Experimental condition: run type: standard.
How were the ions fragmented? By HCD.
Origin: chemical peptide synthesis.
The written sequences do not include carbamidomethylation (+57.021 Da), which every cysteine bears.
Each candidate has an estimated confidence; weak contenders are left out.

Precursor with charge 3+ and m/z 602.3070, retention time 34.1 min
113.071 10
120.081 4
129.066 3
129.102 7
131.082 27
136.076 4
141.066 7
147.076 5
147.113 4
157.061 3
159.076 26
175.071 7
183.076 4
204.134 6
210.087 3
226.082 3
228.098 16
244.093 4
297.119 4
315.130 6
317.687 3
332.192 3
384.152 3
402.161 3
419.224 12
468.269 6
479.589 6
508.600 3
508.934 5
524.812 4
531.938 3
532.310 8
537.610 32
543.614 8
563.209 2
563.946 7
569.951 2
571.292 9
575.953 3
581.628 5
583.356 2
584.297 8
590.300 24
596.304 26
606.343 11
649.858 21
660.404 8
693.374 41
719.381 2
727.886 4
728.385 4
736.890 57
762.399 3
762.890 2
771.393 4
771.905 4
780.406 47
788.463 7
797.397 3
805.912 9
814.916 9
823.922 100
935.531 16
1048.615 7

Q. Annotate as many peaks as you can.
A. 120.081 = immonium F, 129.102 = y1-18, 131.082 = a2, 136.076 = immonium Y, 141.066 = b2-18, 147.076 = int(SS-28), 147.113 = y1, 157.061 = int(SS-18), 159.076 = b2, 175.071 = int(SS), 204.134 = y2, 228.098 = b3-18, 315.130 = b4-18, 332.192 = y3, 402.161 = b5-18, 419.224 = y4, 468.269 = y8^2, 524.812 = y9^2, 532.310 = y5, 596.304 = p-18^3, 606.343 = y10^2, 649.858 = y11^2, 660.404 = y6, 693.374 = y12^2, 727.886 = y13-18^2, 728.385 = y13-18^2+i, 736.890 = y13^2, 780.406 = y14^2, 788.463 = y7, 814.916 = y15-18^2, 823.922 = y15^2, 935.531 = y8, 1048.615 = y9

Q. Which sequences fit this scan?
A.
  GTSSSSSYIFQKISQGK, probability 99%

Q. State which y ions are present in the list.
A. y1, y2, y3, y4, y5, y6, y7, y8, y9, y10, y11, y12, y13, y14 and y15.